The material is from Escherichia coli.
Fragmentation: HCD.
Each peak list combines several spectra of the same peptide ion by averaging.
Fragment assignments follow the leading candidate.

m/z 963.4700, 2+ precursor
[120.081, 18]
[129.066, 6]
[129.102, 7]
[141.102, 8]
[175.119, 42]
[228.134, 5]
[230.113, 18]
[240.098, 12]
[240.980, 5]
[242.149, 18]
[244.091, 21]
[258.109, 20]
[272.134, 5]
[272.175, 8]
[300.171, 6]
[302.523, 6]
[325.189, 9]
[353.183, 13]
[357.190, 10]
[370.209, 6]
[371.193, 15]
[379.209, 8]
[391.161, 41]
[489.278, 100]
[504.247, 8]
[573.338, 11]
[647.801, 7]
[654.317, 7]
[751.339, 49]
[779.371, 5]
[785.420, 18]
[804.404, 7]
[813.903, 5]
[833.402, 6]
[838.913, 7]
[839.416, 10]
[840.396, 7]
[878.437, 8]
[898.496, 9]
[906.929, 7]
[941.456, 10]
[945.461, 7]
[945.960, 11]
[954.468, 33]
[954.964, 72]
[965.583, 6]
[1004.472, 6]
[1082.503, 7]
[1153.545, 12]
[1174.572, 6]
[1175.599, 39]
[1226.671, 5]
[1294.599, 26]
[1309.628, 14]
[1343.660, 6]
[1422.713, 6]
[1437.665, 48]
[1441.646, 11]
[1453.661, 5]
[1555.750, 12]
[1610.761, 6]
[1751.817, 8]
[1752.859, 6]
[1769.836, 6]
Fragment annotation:
* 175.119 = y1
* 228.134 = internal LN
* 272.134 = y2-17
* 272.175 = a2
* 300.171 = b2
* 357.190 = b3
* 489.278 = y4
* 647.801 = y12-18(2+)
* 751.339 = b7
* 906.929 = y17(2+)
* 954.468 = parent-18(2+)
* 954.964 = parent-17(2+)
* 1175.599 = y11
* 1294.599 = y12-18
* 1437.665 = b14
* 1453.661 = y14-17
* 1751.817 = b17
Rank 1: IWGVTGDSLNGLSDSLNR with a sodium ion in place of a proton (+21.982 Da) (unlocalised)
Match probability: 90%
Source protein: Pyruvate dehydrogenase [ubiquinone] (poxB, P07003)